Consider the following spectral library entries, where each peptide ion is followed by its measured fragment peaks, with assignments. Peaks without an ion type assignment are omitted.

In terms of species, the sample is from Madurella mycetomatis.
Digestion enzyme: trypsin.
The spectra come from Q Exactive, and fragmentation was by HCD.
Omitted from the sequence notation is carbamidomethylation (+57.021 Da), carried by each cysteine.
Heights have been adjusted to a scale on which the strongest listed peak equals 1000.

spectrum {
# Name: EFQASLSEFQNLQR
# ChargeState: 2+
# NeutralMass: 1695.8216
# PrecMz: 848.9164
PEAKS
  158.092; 146 y1-NH3
  175.118; 325 y1
  201.124; 114 SL internal
  242.150; 179 LQ internal
  249.124; 375 a2
  259.107; 354 b2-H2O
  276.134; 376 FQ internal
  387.166; 687 b3-H2O
  405.179; 156 b3
  530.305; 189 y4
  805.427; 413 y6
  934.475; 244 y7
  1021.511; 1000 y8
  1134.589; 373 y9
  1221.628; 582 y10
  1292.662; 568 y11
}
Estimated confidence: 99%

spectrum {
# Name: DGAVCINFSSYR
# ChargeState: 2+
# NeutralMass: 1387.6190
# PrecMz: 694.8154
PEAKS
  145.061; 106 a2
  158.092; 107 y1-NH3
  173.056; 1000 b2
  175.119; 344 y1
  216.098; 223 a3
  228.135; 179 GAV internal
  244.092; 973 b3
  321.158; 169 y2-NH3
  388.165; 139 CIN internal
  512.246; 186 y4
  659.314; 240 y5
  886.440; 681 y7
  1046.469; 814 y8
}
Estimated confidence: 99%